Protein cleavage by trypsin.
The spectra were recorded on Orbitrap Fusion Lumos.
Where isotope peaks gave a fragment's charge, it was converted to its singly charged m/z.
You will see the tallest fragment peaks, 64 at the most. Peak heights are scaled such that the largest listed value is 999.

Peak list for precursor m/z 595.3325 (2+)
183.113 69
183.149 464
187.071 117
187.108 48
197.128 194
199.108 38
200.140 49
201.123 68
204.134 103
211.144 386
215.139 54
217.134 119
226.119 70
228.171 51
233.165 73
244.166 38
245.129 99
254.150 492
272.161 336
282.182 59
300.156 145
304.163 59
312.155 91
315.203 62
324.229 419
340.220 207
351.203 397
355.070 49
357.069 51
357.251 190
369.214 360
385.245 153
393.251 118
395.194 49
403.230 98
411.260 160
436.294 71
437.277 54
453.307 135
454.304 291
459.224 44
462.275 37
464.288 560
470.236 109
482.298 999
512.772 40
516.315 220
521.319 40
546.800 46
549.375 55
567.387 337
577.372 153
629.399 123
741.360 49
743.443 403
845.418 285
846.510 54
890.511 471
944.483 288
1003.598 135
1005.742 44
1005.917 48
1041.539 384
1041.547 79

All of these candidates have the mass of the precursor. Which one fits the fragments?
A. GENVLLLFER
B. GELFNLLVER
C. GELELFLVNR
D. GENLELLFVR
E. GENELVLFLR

Final answer: B, GELFNLLVER.

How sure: 99%
Assigned peaks:
890.511: y7+
743.443: y6+
272.161: a3+
516.315: y4+
300.156: b3+
1003.598: y8+
629.399: y5+
187.071: b2+
403.230: y3+
315.203: y5++
304.163: y2+